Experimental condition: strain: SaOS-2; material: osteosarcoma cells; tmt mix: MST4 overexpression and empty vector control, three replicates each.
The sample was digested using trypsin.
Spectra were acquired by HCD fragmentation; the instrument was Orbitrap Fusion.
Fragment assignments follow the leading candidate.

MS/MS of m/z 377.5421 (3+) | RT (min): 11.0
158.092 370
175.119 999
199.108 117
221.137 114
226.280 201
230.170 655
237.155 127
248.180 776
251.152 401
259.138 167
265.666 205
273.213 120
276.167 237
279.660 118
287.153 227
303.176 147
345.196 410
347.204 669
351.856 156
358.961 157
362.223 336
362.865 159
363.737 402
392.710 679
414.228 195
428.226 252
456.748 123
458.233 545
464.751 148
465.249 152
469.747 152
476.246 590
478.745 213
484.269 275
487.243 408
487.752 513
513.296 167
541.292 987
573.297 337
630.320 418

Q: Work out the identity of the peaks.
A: 175.119 [y1+] | 276.167 [y2+] | 347.204 [y3+] | 476.246 [y4+] | 573.297 [y5+] | 287.153 [y5++] | 630.320 [y6+] | 345.196 [b1+] | 251.152 [b2++] | 279.660 [b3++] | 392.710 [b5++] | 428.226 [b6++] | 158.092 [y1-NH3+] | 259.138 [y2-NH3+] | 458.233 [y4-H2O+] | 484.269 [b2-NH3+] | 541.292 [b3-NH3+] | 469.747 [b7-H2O++] | 230.170 [whole tag]

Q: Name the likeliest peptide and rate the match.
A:
* [TMT6plex]-DRGPEATR (99%)

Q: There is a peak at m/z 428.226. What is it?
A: m/z 428.226 represents b6++, namely the first 6 residues (DRGPEA), charge 2+.